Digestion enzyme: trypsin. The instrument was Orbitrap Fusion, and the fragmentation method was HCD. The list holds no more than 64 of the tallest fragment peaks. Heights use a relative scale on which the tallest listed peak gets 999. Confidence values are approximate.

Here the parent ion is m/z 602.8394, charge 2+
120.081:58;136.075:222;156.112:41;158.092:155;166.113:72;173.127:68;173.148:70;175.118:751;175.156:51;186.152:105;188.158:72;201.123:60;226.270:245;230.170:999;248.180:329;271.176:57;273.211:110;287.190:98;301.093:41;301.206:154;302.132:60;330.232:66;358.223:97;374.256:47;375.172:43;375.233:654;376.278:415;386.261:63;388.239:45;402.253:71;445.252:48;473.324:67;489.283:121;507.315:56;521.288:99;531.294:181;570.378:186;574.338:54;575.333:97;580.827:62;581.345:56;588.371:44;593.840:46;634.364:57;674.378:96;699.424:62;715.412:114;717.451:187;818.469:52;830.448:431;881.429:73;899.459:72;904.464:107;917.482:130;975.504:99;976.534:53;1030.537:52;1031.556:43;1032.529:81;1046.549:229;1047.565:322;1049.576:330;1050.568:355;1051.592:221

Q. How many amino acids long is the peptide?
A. The peptide has 9 residues.

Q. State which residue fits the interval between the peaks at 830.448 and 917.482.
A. Difference 87.034, in line with serine (S) (residue mass 87.032).

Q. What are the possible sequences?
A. (+229.16)-ATEAIDSLR 0.99

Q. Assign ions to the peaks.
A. 158.092: y1-NH3, 175.118: y1, 230.170: intact tag, 271.176: y2-NH3, 273.211: a1, 301.206: b1, 302.132: internal TEA, 374.256: a2, 375.233: y3, 402.253: b2, 531.294: b3, 593.840: precursor-H2O^2+, 674.378: y6, 715.412: b5, 830.448: b6, 899.459: b7-H2O, 904.464: y8, 917.482: b7

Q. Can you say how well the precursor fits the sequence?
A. Calculated m/z: 602.8404; error: -1.6 ppm.

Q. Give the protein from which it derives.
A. F-box only protein 28 (FBXO28, Q9NVF7), residues 351 to 359.